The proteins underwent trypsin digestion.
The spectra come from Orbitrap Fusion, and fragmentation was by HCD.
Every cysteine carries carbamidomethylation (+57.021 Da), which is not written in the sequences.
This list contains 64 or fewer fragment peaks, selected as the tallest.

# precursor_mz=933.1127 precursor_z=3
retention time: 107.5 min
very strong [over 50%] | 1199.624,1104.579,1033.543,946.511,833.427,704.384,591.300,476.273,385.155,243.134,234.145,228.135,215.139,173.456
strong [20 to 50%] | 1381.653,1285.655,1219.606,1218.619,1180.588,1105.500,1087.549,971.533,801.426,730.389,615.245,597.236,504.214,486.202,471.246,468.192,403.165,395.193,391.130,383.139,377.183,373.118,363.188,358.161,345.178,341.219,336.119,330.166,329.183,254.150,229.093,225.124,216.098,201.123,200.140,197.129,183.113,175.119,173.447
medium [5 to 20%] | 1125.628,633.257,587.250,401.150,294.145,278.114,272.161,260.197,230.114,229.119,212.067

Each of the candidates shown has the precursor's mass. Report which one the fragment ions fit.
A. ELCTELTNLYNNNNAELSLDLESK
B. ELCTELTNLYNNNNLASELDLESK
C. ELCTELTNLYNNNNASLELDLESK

C fits best.

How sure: 0.99
Explained peaks: {"y_9+": 1033.543, "a_2+": 215.139, "y_2+": 234.145, "y_5+": 591.300, "y_6+": 704.384, "y_7+": 833.427, "b_2+": 243.134, "y_10+": 1104.579, "int NL": 228.135, "y_4+": 476.273, "b_3-H2O+": 385.155, "y_8+": 946.511, "int NL-CO": 200.140, "y_3-H2O+": 345.178, "int LTN": 329.183, "y_3+": 363.188, "y_11+": 1218.619, "b_5-H2O+": 615.245, "int TN": 216.098, "int SL": 201.123, "int CTE": 391.130, "int ASL-H2O": 254.150, "b_3+": 403.165, "int LELD": 471.246, "int ELD": 358.161, "b_4-H2O+": 486.202, "int SL-H2O": 183.113, "int SLE": 330.166, "int CTE-H2O": 373.118, "y_10-NH3+": 1087.549, "b_4+": 504.214, "b_2-H2O+": 225.124, "int NN": 229.093, "int ASL": 272.161, "int LD": 229.119, "int YN": 278.114, "b_5+": 633.257}